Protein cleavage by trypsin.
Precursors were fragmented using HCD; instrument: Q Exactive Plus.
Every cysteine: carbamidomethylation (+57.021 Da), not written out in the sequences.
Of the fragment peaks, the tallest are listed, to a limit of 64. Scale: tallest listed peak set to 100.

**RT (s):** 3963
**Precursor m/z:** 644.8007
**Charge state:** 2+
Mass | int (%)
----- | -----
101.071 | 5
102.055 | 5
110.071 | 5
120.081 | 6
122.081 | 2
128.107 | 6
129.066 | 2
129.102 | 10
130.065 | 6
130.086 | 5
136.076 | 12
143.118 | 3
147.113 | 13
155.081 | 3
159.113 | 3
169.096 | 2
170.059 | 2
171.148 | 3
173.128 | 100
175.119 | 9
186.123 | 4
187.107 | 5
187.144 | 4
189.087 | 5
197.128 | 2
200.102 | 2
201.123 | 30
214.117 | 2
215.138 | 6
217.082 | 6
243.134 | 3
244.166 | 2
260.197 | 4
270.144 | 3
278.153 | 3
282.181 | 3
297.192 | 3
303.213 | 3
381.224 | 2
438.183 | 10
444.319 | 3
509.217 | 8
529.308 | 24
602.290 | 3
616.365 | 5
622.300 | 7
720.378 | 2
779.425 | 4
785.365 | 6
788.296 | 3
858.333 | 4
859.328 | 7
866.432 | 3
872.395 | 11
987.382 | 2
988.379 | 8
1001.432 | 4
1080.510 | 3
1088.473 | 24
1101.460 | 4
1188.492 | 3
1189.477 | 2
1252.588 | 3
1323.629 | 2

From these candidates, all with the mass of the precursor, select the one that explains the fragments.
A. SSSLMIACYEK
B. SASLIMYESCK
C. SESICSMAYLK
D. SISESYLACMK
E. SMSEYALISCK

D.

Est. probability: 0.99
Peak labels:
ion	m/z
Imm-E	102.055
y1-H2O	129.102
y1-NH3	130.086
Imm-Y	136.076
y1	147.113
a2	173.128
int. SE-CO	189.087
b2	201.123
int. SE	217.082
b3-H2O	270.144
y2	278.153
y3	438.183
y4	509.217
y5	622.300
y6	785.365
y7	872.395
y8	1001.432
y9	1088.473
Probably mixed in: TVITGHATAGDEYGDALLK (3+, m/z 644.66): y2 260.197, y4 444.319, y6 616.365, y7 779.425, y10 1080.510, y13 1323.629